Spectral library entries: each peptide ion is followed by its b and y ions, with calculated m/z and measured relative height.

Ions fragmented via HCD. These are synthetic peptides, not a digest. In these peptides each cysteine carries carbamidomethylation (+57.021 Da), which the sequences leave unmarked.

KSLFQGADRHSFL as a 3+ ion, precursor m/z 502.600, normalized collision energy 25
132.102 0.06 y_1, 279.170 0.06 y_2, 330.185 0.03 y_5++, 366.202 0.01 y_3, 451.728 0.01 y_8++,
476.287 0.01 b_4, 503.261 1.00 y_4, 515.757 0.02 y_9++, 570.799 0.07 b_10++, 589.291 0.06 y_10++,
614.315 0.16 b_11++, 645.833 0.07 y_11++, 687.849 0.10 b_12++, 689.349 0.38 y_12++, 774.389 0.02 y_6,
902.448 0.02 y_8

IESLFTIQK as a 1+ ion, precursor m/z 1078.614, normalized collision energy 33
147.113 0.08 y_1, 243.134 0.42 b_2, 275.171 0.45 y_2, 330.166 0.75 b_3, 388.255 0.50 y_3,
443.250 0.31 b_4, 489.303 1.00 y_4, 590.318 0.17 b_5, 636.372 0.53 y_5, 691.366 0.33 b_6,
749.456 0.10 y_6, 804.450 0.13 b_7, 836.488 0.32 y_7, 965.530 0.09 y_8

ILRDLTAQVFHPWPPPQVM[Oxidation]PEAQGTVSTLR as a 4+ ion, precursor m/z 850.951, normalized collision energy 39
175.119 0.21 y_1, 227.175 0.03 b_2, 288.203 0.04 y_2, 383.277 0.02 b_3, 389.251 0.04 y_3,
456.269 0.12 b_8++, 476.283 0.12 y_4, 498.303 0.03 b_4, 505.803 0.07 b_9++, 526.624 0.02 b_13+++,
558.975 0.04 b_14+++, 575.351 0.08 y_5, 579.809 0.08 y_11++, 611.388 0.03 b_5, 647.867 0.28 b_11++,
676.399 0.06 y_6, 696.393 0.11 b_12++, 712.435 0.06 b_6, 733.420 0.32 y_7, 783.472 0.10 b_7,
789.433 0.60 b_13++, 837.959 0.19 b_14++, 847.442 0.03 b_22+++, 861.479 0.22 y_8, 886.486 0.03 b_15++,
911.531 0.15 b_8, 932.516 0.42 y_9, 999.041 0.11 b_17++, 1010.599 0.11 b_9, 1061.559 0.10 y_10,
1122.565 0.03 y_20++, 1157.668 0.22 b_10, 1158.611 1.00 y_11, 1294.727 0.22 b_11, 1305.647 0.02 y_12,
1391.779 0.02 b_12, 1577.859 0.24 b_13, 1674.911 0.01 b_14